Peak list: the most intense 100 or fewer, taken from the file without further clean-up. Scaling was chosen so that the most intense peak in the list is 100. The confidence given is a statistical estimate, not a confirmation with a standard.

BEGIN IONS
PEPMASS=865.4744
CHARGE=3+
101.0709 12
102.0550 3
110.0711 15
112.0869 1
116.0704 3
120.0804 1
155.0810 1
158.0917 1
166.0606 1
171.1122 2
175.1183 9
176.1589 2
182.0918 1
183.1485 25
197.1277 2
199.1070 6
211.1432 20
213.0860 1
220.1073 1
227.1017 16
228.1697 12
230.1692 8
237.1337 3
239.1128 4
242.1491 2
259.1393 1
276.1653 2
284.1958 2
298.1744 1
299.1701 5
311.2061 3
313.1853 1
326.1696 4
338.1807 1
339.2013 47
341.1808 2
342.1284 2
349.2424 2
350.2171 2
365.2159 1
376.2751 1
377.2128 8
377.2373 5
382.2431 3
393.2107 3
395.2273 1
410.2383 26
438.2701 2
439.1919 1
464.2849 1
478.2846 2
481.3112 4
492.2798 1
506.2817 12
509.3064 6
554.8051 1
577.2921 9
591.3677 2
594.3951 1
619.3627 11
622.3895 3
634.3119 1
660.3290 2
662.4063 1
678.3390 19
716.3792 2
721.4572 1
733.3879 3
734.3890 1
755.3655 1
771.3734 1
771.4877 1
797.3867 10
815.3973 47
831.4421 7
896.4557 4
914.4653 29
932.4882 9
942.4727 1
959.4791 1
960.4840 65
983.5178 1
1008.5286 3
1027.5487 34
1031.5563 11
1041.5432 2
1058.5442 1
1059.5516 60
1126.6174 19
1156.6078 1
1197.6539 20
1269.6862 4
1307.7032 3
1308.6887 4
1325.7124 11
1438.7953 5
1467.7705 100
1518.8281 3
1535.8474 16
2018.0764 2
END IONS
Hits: {"(tmt)-FELDPEVPLQAVLVHTAETTR": "99%"}
Elemental formula: C114[13C]4H189N28[15N]O36; Calculated monoisotopic mass: 2593.3955 Da; Explained intensity: 81%; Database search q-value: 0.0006; Organism: Nematostella vectensis; Measured neutral mass: 2593.401 Da
Assignments:
* 101.0709 = Q immonium
* 102.0550 = E immonium
* 110.0711 = H immonium
* 112.0869 = R-NH3 immonium
* 120.0804 = F immonium
* 158.0917 = y1-NH3
* 171.1122 = int(AV)
* 175.1183 = y1
* 183.1485 = int(PL-CO)
* 197.1277 = int(VP)
* 199.1070 = int(PE-CO)
* 211.1432 = int(PL)
* 213.0860 = int(DP)
* 227.1017 = int(PE)
* 230.1692 = tag ion
* 237.1337 = int(VH)
* 239.1128 = int(HT)
* 242.1491 = int(LQ)
* 259.1393 = y2-NH3
* 276.1653 = y2
* 284.1958 = int(AVL)
* 299.1701 = int(QAV)
* 313.1853 = int(LQA)
* 326.1696 = int(LDP)
* 338.1807 = int(VHT)
* 339.2013 = int(PLQ)
* 342.1284 = int(DPE)
* 349.2424 = a1
* 350.2171 = int(LVH)
* 377.2128 = y3
* 377.2373 = b1
* 410.2383 = int(PLQA)
* 438.2701 = int(VPLQ)
* 439.1919 = int(HTAE)
* 478.2846 = a2
* 506.2817 = b2
* 509.3064 = int(PLQAV)
* 554.8051 = y10-H2O²⁺
* 577.2921 = y5
* 591.3677 = a3
* 619.3627 = b3
* 622.3895 = int(PLQAVL)
* 660.3290 = y6-H2O
* 678.3390 = y6
* 716.3792 = b4-H2O
* 797.3867 = y7-H2O
* 815.3973 = y7
* 831.4421 = b5
* 896.4557 = y8-H2O
* 914.4653 = y8
* 932.4882 = a6
* 942.4727 = b6-H2O
* 960.4840 = b6
* 1027.5487 = y9
* 1031.5563 = a7
* 1041.5432 = b7-H2O
* 1059.5516 = b7
* 1126.6174 = y10
* 1156.6078 = b8
* 1197.6539 = y11
* 1269.6862 = b9
* 1307.7032 = y12-H2O
* 1308.6887 = y12-NH3
* 1325.7124 = y12
* 1438.7953 = y13
* 1518.8281 = y14-NH3
* 1535.8474 = y14

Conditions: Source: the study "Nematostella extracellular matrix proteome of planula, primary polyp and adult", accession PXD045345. The sample was taken from Nematostella vectensis. Protease for the digest: trypsin. For these measurements the instrument was Q Exactive.